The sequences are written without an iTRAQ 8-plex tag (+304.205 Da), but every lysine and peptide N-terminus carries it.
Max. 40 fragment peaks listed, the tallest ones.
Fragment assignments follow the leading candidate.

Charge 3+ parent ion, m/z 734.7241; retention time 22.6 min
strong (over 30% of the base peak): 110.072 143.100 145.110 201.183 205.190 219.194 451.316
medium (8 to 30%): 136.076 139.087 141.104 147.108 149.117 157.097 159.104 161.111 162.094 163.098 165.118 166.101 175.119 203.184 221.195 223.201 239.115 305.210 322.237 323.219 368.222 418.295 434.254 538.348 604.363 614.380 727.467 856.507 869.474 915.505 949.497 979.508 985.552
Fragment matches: 451.316 y1+, 614.380 y2+, 727.467 y3+, 856.507 y4+, 985.552 y5+, 434.254 b1+, 604.363 b3+, 979.508 b6+, 915.505 b6-CH4SO+, 110.072 Imm-H, 136.076 Imm-Y, 305.210 whole tag
Best hit: EGLM(ox)LDTHEELYK
Probability: 99%
Could also be: none
Chemical formula: C83[13C]14H156N22[15N]2O31S | Calculated monoisotopic mass: 2201.1499 Da | Share of listed intensity explained: 28% | Source protein: Cytoplasmic dynein 1 heavy chain 1 (A0A3Q1GM75) | Taxon: Acanthochromis polyacanthus | Residues the ladder does not order: G2-L3, M4-D6, T7-H8

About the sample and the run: Material from Acanthochromis polyacanthus was analysed. Experimental condition: material: whole brain; time: juvenile, 5 weeks old; extract: protein, tryptic peptides, SCX fractionated; mixed channels: control and elevated CO2 (short-term, long-term, inter-generational) for sensitive and tolerant parental phenotypes. The enzyme used for digestion was trypsin. The data come from Q Exactive HF.